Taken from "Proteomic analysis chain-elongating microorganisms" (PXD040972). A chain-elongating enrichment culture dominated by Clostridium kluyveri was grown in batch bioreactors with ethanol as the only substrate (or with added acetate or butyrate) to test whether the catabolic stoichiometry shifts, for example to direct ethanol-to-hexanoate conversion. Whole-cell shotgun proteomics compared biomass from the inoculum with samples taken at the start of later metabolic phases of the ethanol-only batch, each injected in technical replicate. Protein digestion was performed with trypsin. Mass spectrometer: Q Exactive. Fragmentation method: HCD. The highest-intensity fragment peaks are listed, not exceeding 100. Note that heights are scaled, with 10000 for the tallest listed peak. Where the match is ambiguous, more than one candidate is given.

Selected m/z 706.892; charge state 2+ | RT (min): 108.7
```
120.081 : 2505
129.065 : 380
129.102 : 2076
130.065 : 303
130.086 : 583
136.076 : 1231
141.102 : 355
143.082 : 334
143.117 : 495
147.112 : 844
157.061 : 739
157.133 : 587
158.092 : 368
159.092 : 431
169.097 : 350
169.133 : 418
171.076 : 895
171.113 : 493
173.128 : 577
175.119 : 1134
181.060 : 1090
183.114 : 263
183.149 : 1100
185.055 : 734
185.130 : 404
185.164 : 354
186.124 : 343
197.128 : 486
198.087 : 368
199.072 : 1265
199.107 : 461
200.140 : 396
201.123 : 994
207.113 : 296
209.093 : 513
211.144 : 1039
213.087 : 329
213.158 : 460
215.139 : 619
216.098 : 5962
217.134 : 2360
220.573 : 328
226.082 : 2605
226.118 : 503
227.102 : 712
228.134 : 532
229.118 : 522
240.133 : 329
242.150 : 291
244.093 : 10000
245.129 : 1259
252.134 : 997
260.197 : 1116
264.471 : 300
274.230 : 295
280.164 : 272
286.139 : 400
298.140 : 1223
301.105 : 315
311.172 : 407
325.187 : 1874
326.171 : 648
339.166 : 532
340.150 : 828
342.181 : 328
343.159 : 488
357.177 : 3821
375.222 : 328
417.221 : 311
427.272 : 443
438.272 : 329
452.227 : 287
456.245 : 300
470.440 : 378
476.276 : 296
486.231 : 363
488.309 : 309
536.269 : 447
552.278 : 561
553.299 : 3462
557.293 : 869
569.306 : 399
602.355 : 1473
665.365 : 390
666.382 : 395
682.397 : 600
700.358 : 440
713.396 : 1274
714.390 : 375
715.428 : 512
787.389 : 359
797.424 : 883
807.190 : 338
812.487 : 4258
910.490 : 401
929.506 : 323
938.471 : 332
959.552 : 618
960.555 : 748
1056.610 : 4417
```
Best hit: NEIPFPINLDIK (0.99)
PTMs: none | Calculated monoisotopic mass: 1411.7711 Da | Matched intensity: 64% | Order taken from the database: N1-E2
Fragment assignments:
b2+: 244.09
a2+: 216.10
y9+: 1056.61
y7+: 812.49
b3+: 357.18
internal PINLD: 553.30
b2-H2O+: 226.08
F immonium: 120.08
internal PF-CO: 217.13
y1-H2O+: 129.10
internal PIN: 325.19
y5+: 602.36
internal PF: 245.13
y2+: 260.20
internal IP-CO: 183.15
internal IP: 211.14
internal LD-CO: 201.12
y1+: 147.11
b3-NH3+: 340.15
y8+ 13C: 960.56
y8+: 959.55
y1-NH3+: 130.09
b3-H2O+: 339.17
internal IN: 228.13
internal LD: 229.12
y6+: 715.43
internal NLD: 343.16
internal PFPIN: 569.31
internal IN-CO: 200.14
internal PINLDI: 666.38
internal PINL: 438.27
y3+: 375.22
internal PFP: 342.18
y4+: 488.31
internal INLD: 456.25